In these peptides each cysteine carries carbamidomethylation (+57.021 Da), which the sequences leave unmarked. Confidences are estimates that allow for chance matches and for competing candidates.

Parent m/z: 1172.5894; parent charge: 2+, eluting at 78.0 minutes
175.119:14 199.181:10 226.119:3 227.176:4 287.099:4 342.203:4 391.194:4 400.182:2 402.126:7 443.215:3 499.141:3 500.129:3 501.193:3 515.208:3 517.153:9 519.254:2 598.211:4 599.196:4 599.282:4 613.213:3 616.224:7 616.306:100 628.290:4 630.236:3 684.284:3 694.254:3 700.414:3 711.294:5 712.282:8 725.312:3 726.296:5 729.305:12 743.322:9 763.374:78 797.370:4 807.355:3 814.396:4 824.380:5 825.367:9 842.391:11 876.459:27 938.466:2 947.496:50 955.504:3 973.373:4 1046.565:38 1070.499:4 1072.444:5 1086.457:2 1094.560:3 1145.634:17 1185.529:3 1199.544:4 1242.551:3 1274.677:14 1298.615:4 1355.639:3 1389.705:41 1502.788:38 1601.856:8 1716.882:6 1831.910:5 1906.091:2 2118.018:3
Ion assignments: 175.119 y1 +R, 391.194 y3 +TD, 519.254 y4 +Q, 616.306 y5 +P, 763.374 y6 +F, 876.459 y7 +L, 947.496 y8 +A, 1046.565 y9 +V, 1145.634 y10 +V, 1274.677 y11 +E, 1389.705 y12 +D, 1502.788 y13 +I, 1601.856 y14 +V, 1716.882 y15 +D, 1831.910 y16 +D, 2118.018 y19 +DGN, 227.176 b2 +LI, 342.203 b3 +D, 628.290 b6 +GND, 743.322 b7 +D, 842.391 b8 +V, 1070.499 b10 +ID, 1199.544 b11 +E, 1298.615 b12 +V, 599.282 y5-NH3, 725.312 b7-H2O, 726.296 b7-NH3, 824.380 b8-H2O, 825.367 b8-NH3, 199.181 a2, 814.396 a8, 226.119 int. PQ, 287.099 int. DGN, 400.182 int. IDGN, 402.126 int. DGND, 443.215 int. DDVI
Best match: LIDGNDDVIDEVVALFPQTDR (prob. 0.99)
Modifications: none; Precursor error: +2.1 ppm; Matched intensity: 83%; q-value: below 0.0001; Measured neutral mass: 2343.164 Da

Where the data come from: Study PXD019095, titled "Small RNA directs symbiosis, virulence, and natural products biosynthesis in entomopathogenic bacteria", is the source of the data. This one is from Photorhabdus laumondii. Protease used: trypsin. Instrument of acquisition: Q Exactive.